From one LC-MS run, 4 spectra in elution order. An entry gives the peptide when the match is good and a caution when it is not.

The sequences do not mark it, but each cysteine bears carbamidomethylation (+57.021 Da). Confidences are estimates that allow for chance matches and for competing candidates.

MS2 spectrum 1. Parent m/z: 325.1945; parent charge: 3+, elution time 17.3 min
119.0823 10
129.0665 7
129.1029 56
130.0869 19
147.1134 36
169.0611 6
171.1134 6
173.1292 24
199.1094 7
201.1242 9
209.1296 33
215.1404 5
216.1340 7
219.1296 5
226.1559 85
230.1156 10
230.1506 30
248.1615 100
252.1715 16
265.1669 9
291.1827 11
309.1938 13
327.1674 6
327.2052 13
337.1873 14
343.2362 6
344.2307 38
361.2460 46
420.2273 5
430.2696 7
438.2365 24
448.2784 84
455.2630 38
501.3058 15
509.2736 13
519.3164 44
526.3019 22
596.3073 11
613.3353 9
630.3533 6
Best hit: KPTQASITK (prob. 99%)
Explained peaks: y2 (248.1615), b2 (226.1559), y4 (448.2784), y1-H2O (129.1029), y3 (361.2460), y5 (519.3164), b4 (455.2630), y1 (147.1134), b2-NH3 (209.1296), y2-H2O (230.1506), b4-NH3 (438.2365), int SI-CO (173.1292), b5 (526.3019), y1-NH3 (130.0869), y5-H2O (501.3058), b5-NH3 (509.2736), b3-H2O (309.1938), b3 (327.2052), b6-NH3 (596.3073), int TQ (230.1156), int SI (201.1242), b6 (613.3353), y4-H2O (430.2696), int PT (199.1094), int PTQ (327.1674), int PT-CO (171.1134), y6-NH3 (630.3533), y3-H2O (343.2362), b4-H2O++ (219.1296), int IT (215.1404)

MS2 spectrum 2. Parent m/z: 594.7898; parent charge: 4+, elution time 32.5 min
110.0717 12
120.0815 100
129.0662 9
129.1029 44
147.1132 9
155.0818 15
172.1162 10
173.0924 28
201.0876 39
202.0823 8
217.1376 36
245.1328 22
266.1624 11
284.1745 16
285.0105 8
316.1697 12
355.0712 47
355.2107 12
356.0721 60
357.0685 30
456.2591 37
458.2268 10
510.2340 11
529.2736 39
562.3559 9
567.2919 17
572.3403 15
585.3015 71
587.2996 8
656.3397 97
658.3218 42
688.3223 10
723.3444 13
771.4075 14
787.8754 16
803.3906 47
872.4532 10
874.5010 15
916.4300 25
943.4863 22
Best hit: AEEKTEDLKN(deam)SAQQFAETAHK (prob. 50%); AEEKTEDLKNSAQ(deam)QFAETAHK (prob. 45%)
Same sequence; the site is what is uncertain.
Explained peaks for the leading candidate: imm. F (120.0815), y6 (656.3397), y5 (585.3015), y1-H2O (129.1029), b2 (201.0876), y4 (456.2591), a2 (173.0924), b8 (916.4300), y5-H2O (567.2919), y2 (284.1745), b13++ (723.3444), y3 (355.2107), imm. H (110.0717), y2-H2O (266.1624), b4 (458.2268), b6 (688.3223), y1 (147.1132)

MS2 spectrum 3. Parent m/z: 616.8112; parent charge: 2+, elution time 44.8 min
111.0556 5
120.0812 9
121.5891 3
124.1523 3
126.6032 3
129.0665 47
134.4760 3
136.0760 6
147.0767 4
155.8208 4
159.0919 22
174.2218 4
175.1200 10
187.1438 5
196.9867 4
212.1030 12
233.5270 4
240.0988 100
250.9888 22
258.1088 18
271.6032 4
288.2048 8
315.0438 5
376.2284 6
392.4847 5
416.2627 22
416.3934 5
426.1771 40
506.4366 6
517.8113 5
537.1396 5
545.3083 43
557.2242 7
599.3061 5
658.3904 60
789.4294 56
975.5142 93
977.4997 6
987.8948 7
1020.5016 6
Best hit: (ac)-SQWMLEQLR (prob. 99%)
Explained peaks: b2-H2O (240.0988), y7 (975.5142), y5 (658.3904), y6 (789.4294), y4 (545.3083), b3-H2O (426.1771), y3 (416.2627), imm. W (159.0919), b2 (258.1088), y1 (175.1200), y2 (288.2048), b4-H2O (557.2242)

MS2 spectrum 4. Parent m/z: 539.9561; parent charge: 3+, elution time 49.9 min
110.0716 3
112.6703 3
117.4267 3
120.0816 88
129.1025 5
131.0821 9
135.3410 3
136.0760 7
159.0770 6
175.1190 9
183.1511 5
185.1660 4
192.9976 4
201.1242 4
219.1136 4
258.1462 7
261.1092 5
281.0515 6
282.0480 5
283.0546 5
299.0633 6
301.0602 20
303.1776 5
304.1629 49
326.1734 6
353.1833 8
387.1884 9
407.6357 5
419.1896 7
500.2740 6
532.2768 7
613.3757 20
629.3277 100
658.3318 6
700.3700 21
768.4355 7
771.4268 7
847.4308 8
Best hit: (ac)-SAISKEIFAPLDER (prob. 98%)
Explained peaks: y5 (629.3277), imm. F (120.0816), y2 (304.1629), y6 (700.3700), y1 (175.1190), y7 (847.4308), y3 (419.1896), int KE (258.1462), b7 (771.4268), y4 (532.2768), int PLD (326.1734), int FA (219.1136), int IS (201.1242)

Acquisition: Biological source: Homo sapiens. The protease here was trypsin. Ions fragmented via HCD.